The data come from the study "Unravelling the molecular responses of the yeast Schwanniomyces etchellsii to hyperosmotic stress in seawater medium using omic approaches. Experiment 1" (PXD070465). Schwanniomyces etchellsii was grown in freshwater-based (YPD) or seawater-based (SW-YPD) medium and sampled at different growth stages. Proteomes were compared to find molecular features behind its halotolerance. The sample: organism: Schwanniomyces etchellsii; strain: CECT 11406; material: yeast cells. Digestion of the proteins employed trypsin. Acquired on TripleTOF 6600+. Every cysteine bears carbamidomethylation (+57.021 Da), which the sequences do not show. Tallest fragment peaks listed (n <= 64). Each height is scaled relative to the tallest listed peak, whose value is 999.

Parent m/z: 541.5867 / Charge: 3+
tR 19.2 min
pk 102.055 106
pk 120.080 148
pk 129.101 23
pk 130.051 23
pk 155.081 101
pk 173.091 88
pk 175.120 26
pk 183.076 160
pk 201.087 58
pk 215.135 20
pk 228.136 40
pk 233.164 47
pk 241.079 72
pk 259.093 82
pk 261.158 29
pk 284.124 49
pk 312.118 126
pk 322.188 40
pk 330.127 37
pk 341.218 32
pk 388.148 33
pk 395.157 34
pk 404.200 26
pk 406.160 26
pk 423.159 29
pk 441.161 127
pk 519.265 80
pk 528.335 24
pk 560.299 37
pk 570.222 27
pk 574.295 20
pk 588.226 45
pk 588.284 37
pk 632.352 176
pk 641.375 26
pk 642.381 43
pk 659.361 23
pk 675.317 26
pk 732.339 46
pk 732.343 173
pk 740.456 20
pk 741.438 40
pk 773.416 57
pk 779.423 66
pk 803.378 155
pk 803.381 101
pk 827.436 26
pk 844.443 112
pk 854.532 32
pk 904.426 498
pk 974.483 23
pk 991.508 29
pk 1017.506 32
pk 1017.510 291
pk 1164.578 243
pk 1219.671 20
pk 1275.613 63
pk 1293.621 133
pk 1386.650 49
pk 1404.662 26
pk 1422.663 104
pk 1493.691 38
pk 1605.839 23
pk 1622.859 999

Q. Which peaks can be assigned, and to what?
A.
mz,ion
175.120,y1 +R
322.188,y2 +F
588.284,y4 +HE
675.317,y5 +S
732.343,y6 +G
803.381,y7 +A
904.426,y8 +T
1017.510,y9 +L
1164.578,y10 +F
1293.621,y11 +E
1422.663,y12 +E
1493.691,y13 +A
201.087,b2 +EA
330.127,b3 +E
1275.613,y11-H2O
1404.662,y12-H2O
183.076,b2-H2O
312.118,b3-H2O
441.161,b4-H2O
588.226,b5-H2O
102.055,a1
173.091,a2
233.164,FL-CO internal
241.079,EE-H2O internal
259.093,EE internal
261.158,FL internal
388.148,EEF-H2O internal
406.160,EEF internal
120.080,immonium F

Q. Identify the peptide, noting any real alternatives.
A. EAEEFLTAGSHEFR
Posterior probability: 99%

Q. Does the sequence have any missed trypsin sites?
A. It has none.

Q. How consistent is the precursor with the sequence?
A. Expected m/z 541.5864; deviation +0.6 ppm.